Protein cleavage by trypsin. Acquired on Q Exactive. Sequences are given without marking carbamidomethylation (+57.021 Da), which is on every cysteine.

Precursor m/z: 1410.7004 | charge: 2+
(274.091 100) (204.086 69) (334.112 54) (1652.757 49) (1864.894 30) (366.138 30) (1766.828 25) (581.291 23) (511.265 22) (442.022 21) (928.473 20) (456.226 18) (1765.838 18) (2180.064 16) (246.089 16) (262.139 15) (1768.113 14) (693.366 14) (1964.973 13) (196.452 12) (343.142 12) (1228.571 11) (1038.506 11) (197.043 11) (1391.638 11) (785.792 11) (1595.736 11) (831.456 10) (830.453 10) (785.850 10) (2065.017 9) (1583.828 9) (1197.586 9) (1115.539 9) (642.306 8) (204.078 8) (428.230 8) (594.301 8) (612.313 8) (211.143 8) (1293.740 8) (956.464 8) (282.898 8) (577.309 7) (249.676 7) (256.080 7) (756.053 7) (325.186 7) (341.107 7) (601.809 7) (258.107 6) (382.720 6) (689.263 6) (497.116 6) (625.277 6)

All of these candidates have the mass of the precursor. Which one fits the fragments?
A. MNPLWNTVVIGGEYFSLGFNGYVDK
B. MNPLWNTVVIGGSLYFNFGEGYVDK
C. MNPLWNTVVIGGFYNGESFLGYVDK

C, which is MNPLWNTVVIGGFYNGESFLGYVDK. Matched b and y fragment ions: 12 for A, 12 for B and 15 for C.

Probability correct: 90%
What each peak is:
246.09,b2
262.14,y2
325.19,NPL internal
343.14,b3
428.23,a4
456.23,b4
511.27,NPLW internal
581.29,y5
612.31,PLWNT internal
625.28,b5-NH3
642.31,b5
928.47,y8
956.46,b8
1038.51,b9-NH3
1228.57,y11
1391.64,y12
1595.74,y14
1652.76,y15
1765.84,y16
1766.83,y16 13C
1864.89,y17
2065.02,y19